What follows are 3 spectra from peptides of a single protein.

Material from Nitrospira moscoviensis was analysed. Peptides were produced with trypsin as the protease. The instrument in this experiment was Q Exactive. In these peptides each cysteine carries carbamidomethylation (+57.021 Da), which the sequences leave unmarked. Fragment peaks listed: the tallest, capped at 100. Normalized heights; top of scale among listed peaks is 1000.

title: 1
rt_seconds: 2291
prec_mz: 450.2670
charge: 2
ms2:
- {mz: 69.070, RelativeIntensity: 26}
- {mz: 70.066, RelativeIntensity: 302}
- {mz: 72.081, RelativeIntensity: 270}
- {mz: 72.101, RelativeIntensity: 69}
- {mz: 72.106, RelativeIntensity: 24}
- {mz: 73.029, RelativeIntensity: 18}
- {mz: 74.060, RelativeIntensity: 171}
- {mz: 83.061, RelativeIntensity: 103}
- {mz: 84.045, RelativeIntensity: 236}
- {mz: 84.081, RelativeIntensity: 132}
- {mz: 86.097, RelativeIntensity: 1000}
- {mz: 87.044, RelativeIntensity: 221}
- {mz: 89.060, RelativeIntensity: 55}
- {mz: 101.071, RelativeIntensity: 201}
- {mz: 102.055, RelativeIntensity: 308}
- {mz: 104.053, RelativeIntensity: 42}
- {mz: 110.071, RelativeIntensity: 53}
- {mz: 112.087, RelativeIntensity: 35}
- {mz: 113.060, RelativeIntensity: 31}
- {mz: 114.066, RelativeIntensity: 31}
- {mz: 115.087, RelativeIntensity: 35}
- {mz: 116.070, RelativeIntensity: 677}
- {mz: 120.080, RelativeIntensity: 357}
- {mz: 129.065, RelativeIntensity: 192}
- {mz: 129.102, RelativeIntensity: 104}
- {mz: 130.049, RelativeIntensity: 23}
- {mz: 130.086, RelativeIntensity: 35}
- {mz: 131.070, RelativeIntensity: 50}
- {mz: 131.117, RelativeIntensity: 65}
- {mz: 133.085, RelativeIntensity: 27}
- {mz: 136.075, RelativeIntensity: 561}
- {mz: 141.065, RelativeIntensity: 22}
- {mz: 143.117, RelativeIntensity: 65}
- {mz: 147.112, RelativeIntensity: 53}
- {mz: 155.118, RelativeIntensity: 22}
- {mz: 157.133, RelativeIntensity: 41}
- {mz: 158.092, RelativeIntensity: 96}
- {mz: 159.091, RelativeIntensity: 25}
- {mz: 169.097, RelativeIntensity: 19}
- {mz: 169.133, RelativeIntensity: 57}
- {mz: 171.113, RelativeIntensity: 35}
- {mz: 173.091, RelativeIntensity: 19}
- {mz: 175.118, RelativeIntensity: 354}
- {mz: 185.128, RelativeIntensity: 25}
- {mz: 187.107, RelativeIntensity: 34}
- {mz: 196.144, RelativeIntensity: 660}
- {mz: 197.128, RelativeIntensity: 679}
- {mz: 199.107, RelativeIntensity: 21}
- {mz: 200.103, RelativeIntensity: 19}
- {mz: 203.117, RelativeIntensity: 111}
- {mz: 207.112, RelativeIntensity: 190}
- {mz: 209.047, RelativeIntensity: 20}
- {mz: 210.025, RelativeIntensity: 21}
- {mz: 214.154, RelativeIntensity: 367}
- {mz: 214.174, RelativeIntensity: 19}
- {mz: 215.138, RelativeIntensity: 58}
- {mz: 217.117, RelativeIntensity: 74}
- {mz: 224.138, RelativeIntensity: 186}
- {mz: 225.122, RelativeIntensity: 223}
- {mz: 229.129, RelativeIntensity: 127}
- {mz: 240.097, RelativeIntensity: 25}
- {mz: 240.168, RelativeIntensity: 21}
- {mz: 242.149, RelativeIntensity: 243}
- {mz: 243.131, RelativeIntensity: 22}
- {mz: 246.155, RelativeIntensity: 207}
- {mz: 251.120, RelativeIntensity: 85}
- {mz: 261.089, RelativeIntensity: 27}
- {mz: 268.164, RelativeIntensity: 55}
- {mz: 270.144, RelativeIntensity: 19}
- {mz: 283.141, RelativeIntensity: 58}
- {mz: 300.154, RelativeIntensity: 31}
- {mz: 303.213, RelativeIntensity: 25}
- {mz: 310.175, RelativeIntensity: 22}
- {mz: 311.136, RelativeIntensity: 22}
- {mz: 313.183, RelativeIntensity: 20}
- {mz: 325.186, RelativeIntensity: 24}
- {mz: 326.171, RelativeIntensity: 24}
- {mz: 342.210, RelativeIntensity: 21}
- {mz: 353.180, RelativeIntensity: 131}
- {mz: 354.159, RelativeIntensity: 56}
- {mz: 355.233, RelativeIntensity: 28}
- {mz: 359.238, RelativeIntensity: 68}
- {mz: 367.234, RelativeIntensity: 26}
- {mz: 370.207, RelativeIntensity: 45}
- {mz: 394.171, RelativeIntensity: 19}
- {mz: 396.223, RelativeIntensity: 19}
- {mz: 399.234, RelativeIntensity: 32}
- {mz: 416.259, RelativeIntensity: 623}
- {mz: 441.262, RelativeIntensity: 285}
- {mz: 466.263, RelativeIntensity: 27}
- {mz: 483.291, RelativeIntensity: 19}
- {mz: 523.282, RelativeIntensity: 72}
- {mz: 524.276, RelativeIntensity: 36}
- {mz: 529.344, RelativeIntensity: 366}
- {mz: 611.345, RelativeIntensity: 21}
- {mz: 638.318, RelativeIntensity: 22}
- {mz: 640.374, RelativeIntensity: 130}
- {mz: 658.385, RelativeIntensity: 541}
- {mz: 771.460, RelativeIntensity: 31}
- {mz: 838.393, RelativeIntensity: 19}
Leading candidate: QIELGIAR
Assignment confidence: near certain
Marked peaks:
m/z 84.045: imm(E-H2O)
m/z 86.097: imm(L/I)
m/z 101.071: a1
m/z 102.055: imm(E)
m/z 112.087: imm(R-NH3)
m/z 143.117: int LG-CO
m/z 157.133: int IA-CO
m/z 158.092: y1-NH3
m/z 171.113: int LG
m/z 175.118: y1
m/z 185.128: int IA
m/z 214.154: a2
m/z 215.138: int IE-CO
m/z 224.138: b2-H2O
m/z 225.122: b2-NH3
m/z 229.129: y2-NH3
m/z 242.149: b2
m/z 243.131: int IE
m/z 246.155: y2
m/z 300.154: int ELG
m/z 342.210: y3-NH3
m/z 353.180: b3-H2O
m/z 355.233: int LGIA
m/z 359.238: y3
m/z 399.234: y4-NH3
m/z 416.259: y4
m/z 441.262: prec-H2O++
m/z 466.263: b4-H2O
m/z 523.282: b5-H2O
m/z 529.344: y5
m/z 640.374: y6-H2O
m/z 658.385: y6

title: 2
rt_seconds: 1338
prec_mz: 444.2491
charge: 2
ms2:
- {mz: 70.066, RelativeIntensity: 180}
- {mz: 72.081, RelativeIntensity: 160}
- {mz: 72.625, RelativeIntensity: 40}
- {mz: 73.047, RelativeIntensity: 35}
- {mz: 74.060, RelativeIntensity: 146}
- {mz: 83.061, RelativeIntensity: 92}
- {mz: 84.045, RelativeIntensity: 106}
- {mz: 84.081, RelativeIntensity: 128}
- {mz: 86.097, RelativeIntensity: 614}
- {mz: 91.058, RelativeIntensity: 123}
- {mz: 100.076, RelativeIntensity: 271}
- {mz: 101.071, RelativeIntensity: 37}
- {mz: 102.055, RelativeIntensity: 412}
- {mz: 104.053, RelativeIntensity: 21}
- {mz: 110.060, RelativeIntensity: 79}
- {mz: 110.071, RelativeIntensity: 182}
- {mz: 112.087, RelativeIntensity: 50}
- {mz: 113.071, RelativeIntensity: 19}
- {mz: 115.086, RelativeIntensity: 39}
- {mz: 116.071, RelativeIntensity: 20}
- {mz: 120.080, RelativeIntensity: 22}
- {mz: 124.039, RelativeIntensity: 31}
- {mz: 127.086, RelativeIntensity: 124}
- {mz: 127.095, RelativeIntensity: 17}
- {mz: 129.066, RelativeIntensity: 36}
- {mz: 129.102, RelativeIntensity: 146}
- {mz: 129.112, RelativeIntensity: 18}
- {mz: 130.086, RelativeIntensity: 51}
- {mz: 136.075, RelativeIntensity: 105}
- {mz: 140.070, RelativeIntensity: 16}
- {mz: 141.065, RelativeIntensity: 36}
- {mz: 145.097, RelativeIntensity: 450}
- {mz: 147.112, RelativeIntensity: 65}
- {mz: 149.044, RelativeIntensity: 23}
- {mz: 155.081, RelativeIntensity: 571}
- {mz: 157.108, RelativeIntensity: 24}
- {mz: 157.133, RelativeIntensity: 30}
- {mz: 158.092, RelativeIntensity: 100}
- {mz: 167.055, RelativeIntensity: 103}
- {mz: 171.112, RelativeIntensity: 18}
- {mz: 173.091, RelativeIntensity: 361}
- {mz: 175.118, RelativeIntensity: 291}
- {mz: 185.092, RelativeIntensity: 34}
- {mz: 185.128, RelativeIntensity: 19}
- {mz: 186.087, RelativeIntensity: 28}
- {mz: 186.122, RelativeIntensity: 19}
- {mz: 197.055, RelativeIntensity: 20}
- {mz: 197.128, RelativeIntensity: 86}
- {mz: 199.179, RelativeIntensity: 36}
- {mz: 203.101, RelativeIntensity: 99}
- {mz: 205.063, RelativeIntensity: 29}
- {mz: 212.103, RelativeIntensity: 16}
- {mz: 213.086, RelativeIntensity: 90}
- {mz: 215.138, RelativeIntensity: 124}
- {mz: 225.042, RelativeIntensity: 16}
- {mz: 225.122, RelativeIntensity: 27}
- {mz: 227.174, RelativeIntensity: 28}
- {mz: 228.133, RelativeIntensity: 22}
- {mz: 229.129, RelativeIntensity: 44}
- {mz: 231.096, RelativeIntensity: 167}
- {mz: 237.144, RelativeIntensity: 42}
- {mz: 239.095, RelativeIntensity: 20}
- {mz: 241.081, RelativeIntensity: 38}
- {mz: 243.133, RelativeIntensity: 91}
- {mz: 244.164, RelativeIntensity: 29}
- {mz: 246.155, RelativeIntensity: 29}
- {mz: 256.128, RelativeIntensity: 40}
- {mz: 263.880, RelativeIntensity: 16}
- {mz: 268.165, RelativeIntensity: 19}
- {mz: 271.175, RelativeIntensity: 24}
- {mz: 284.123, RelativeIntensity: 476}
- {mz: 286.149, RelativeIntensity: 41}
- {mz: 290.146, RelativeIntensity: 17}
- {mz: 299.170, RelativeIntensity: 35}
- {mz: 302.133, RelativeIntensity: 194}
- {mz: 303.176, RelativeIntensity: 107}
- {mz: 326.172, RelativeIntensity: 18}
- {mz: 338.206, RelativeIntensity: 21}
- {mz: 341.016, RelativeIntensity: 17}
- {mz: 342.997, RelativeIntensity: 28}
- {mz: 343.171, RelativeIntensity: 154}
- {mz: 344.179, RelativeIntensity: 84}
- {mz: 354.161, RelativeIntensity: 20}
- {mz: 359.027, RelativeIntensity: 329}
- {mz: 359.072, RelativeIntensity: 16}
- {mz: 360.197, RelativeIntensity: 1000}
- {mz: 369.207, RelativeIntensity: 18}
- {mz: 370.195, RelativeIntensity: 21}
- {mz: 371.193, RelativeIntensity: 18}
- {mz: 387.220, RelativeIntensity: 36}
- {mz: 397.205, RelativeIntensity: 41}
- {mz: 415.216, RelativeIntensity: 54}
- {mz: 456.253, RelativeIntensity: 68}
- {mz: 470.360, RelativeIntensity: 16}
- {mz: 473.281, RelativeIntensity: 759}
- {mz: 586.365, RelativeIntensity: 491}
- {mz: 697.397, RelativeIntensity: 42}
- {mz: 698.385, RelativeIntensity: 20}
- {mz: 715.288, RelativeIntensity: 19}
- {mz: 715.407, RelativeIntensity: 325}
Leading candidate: ATELLGGAR
Assignment confidence: near certain
Marked peaks:
m/z 74.060: imm(T)
m/z 84.045: imm(E-H2O)
m/z 86.097: imm(L/I)
m/z 101.071: int GA-CO
m/z 102.055: imm(E)
m/z 112.087: imm(R-NH3)
m/z 129.066: int GA
m/z 129.112: imm(R)
m/z 145.097: a2
m/z 155.081: b2-H2O
m/z 157.108: y1-H2O
m/z 158.092: y1-NH3
m/z 171.112: int LG
m/z 173.091: b2
m/z 175.118: y1
m/z 186.087: int GGA
m/z 199.179: int LL-CO
m/z 203.101: int TE-CO
m/z 213.086: int TE-H2O
m/z 215.138: int EL-CO
m/z 225.122: int EL-H2O
m/z 227.174: int LL
m/z 228.133: int LGG
m/z 229.129: y2-NH3
m/z 231.096: int TE
m/z 237.144: y5++
m/z 243.133: int EL
m/z 246.155: y2
m/z 284.123: b3-H2O
m/z 286.149: y3-NH3
m/z 299.170: int LGGA
m/z 302.133: b3
m/z 303.176: y3
m/z 326.172: int TEL-H2O
m/z 343.171: y4-NH3
m/z 344.179: int TEL
m/z 360.197: y4
m/z 387.220: a4
m/z 397.205: b4-H2O
m/z 415.216: b4
m/z 456.253: y5-NH3
m/z 473.281: y5
m/z 586.365: y6
m/z 697.397: y7-H2O
m/z 698.385: y7-NH3
m/z 715.407: y7

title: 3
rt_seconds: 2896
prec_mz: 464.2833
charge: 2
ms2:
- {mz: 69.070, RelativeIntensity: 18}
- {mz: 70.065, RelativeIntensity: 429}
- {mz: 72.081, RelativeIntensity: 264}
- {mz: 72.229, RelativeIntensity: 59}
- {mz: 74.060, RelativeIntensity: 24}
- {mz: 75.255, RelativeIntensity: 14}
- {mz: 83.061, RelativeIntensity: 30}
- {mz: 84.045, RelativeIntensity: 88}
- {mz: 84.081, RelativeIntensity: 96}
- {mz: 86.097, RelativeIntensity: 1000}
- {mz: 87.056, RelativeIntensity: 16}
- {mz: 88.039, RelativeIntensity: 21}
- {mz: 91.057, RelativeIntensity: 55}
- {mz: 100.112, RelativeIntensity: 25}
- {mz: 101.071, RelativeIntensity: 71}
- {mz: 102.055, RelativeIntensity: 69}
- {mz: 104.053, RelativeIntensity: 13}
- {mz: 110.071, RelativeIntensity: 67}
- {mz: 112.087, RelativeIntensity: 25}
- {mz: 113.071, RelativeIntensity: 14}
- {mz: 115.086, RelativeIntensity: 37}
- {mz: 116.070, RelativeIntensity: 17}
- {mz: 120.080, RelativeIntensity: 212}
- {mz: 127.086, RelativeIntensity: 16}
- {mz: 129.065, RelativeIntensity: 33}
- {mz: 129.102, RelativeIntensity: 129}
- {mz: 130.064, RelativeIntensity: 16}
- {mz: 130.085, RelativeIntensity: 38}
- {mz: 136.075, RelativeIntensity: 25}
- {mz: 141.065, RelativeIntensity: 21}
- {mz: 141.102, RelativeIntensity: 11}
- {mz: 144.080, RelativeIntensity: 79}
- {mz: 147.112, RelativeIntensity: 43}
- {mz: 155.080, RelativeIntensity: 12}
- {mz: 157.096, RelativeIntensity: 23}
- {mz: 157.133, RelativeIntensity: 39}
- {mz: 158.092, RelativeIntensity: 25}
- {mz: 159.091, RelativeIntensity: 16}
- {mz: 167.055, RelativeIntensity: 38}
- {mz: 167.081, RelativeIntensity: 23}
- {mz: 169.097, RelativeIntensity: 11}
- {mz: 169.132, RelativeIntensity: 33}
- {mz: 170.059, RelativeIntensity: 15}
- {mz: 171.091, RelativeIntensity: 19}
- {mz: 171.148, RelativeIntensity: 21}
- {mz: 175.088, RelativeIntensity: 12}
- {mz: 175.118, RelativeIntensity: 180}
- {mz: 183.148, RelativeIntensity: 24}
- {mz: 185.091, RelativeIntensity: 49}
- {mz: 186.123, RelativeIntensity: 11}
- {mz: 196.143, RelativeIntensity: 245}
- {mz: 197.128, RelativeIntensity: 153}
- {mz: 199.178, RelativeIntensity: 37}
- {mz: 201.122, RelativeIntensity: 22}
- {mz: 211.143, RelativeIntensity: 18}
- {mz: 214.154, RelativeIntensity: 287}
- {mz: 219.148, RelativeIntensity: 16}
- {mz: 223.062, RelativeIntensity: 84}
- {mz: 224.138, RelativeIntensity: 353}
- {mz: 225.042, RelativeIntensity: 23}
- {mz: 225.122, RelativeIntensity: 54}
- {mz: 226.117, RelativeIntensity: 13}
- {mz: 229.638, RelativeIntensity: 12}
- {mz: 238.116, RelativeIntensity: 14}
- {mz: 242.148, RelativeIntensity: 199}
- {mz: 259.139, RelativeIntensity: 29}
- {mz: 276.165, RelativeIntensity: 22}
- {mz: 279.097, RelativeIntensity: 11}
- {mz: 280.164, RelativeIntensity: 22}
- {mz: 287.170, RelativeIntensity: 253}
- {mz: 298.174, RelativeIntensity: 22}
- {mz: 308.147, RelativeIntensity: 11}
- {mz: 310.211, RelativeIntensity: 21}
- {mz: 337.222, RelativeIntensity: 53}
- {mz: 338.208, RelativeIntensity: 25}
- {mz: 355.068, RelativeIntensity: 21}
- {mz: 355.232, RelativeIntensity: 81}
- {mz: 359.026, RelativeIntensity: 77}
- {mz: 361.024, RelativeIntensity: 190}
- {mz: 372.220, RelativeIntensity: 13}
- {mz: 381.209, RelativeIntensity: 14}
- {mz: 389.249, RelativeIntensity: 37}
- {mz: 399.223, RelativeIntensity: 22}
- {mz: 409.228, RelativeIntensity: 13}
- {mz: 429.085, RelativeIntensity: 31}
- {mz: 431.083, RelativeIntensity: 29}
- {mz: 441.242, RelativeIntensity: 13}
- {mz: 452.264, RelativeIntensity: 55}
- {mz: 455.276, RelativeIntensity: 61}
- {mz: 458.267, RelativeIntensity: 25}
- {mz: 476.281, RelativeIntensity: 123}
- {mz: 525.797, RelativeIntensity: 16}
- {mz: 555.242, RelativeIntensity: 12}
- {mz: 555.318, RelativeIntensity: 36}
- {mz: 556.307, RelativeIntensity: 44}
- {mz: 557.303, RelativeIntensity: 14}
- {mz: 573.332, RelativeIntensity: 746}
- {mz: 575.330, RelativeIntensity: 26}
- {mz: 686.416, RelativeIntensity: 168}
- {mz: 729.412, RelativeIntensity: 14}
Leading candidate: QLIPSLTR
Assignment confidence: near certain
Marked peaks:
m/z 70.065: imm(P)
m/z 74.060: imm(T)
m/z 84.045: imm(Q-NH3)
m/z 86.097: imm(L/I)
m/z 101.071: a1
m/z 112.087: imm(R-NH3)
m/z 157.096: int PS-CO
m/z 158.092: y1-NH3
m/z 167.081: int PS-H2O
m/z 175.118: y1
m/z 183.148: int IP-CO
m/z 185.091: int PS
m/z 201.122: int SL
m/z 211.143: int IP
m/z 214.154: a2
m/z 224.138: b2-H2O
m/z 225.122: b2-NH3
m/z 229.638: y4-H2O++
m/z 242.148: b2
m/z 259.139: y2-NH3
m/z 276.165: y2
m/z 280.164: int IPS-H2O
m/z 287.170: y5++
m/z 298.174: int IPS
m/z 337.222: b3-H2O
m/z 338.208: b3-NH3
m/z 355.232: b3
m/z 372.220: y3-NH3
m/z 389.249: y3
m/z 399.223: int PSLT
m/z 455.276: prec-H2O++
m/z 458.267: y4-H2O
m/z 476.281: y4
m/z 555.318: y5-H2O
m/z 556.307: y5-NH3
m/z 573.332: y5
m/z 686.416: y6

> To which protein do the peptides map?
Fumarate hydratase class II (fumC, A0A0K2GC26).

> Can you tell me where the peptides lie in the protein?
ATELLGGAR (129-137), QLIPSLTR (173-180), QIELGIAR (221-228).

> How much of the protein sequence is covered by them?
Of the 485 residues in the protein, the peptides cover 25, or 5%.